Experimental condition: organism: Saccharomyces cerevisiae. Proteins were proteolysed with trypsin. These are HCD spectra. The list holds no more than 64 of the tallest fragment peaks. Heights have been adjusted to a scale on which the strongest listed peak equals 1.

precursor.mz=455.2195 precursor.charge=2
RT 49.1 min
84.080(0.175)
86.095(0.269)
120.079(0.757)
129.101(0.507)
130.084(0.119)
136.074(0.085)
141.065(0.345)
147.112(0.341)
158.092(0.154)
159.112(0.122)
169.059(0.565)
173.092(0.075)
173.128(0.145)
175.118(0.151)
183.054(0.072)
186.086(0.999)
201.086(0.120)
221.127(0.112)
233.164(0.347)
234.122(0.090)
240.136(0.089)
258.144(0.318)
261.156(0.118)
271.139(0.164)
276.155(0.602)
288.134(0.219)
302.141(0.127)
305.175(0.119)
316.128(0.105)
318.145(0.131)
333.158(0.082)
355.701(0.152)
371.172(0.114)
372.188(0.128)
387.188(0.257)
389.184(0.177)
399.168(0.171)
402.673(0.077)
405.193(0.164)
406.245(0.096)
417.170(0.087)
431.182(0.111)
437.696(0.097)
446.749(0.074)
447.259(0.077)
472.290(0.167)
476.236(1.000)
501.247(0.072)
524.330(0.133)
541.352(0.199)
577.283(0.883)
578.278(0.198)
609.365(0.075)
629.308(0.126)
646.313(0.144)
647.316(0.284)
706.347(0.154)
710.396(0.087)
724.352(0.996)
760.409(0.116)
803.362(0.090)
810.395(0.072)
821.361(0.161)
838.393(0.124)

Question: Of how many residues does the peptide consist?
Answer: It contains 8 residues.

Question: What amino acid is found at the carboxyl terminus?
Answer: Lysine (K)

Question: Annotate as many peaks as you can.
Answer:
y_1 +K 147.112
y_2 +E 276.155
y_3 +E 405.193
y_4 +A 476.236
y_5 +T 577.283
y_6 +F 724.352
y_7 +N 838.393
b_2 +AN 186.086
b_3 +F 333.158
y_1-H2O 129.101
y_1-NH3 130.084
y_2-H2O 258.144
y_3-H2O 387.188
y_6-H2O 706.347
y_7-NH3 821.361
b_2-NH3 169.059
b_3-NH3 316.128
b_4-NH3 417.170
a_2 158.092
TA internal 173.092
AE internal 201.086
Imm-K-NH3 84.080
Imm-F 120.079

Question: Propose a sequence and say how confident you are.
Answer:
  ANFTAEEK - secure

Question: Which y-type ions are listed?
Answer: y1, y2, y3, y4, y5, y6 and y7.

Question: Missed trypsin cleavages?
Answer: No, none.

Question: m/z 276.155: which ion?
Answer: Ion y_2 is the peak at m/z 276.155: the last 2 residues (EK), charge 1+.